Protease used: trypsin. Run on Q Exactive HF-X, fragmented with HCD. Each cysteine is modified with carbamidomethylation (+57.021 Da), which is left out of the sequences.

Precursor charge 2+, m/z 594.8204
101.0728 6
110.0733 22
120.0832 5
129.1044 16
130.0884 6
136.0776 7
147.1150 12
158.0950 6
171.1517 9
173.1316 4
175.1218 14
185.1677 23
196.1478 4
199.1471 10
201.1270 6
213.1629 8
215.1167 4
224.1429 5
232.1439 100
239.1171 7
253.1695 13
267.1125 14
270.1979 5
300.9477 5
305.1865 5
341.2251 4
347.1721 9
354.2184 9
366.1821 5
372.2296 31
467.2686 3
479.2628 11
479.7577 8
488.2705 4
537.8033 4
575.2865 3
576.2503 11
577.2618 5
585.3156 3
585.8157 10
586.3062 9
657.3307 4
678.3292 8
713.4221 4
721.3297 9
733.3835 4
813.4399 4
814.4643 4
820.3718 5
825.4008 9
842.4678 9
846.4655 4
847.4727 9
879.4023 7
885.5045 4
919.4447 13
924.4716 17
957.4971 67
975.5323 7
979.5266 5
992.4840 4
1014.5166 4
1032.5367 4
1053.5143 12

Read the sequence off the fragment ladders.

Taking the precursor at m/z 594.8204 with its charge of 2+, we get a neutral mass of 1187.626 Da.

Reading the y ions from the C-terminus, with water plus a proton (19.018) as the start:
y1 175.1218: +156.1040 = R
y2 232.1439: +57.0221 = G
y3 347.1721: +115.0282 = D
y5 575.2865: +228.1144 = possibly D + L/I, or E + V (order not shown)
y7 820.3718: +245.0853 = possibly M + N (order not shown)
y8 919.4447: +99.0729 = V
The last y ion falls 269.19 short of MH+, which corresponds to possibly L/I + R (order not shown)

In the b series, reading runs from the N-terminus and begins at a proton (1.007):
b2 270.1979: +269.1906 = possibly L/I + R (order not shown)
b 713.4221: +443.2242 = a gap, left open
b 842.4678: +129.0457 = E
b 957.4971: +115.0293 = D
b 1014.5166: +57.0195 = G
Mass difference, last b ion to MH+ minus H2O: 156.11 = R

Between the cleavages of b 713.4221 and y 575.2865, by the precursor mass: 99.07 = V

What the steps support is <gap 269.1906>V<gap 245.0853>VEDGR; they leave the rest open.

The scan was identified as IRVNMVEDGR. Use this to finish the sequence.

269.1906: IR, 269.185 by calculation
245.0853: NM, 245.083 by calculation
Whole peptide: calculated 1187.608 Da, measured 1187.626.

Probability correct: 99%
Annotated peaks: y1-NH3 at 158.0950 | y1 at 175.1218 | y2-NH3 at 215.1167 | y2 at 232.1439 | b2-NH3 at 253.1695 | b2 at 270.1979 | y3 at 347.1721 | y5 at 575.2865 | p-H2O++ at 585.8157 | p-NH3++ at 586.3062 | b6 at 713.4221 | y7 at 820.3718 | b7 at 842.4678 | y8 at 919.4447 | b8 at 957.4971 | b9 at 1014.5166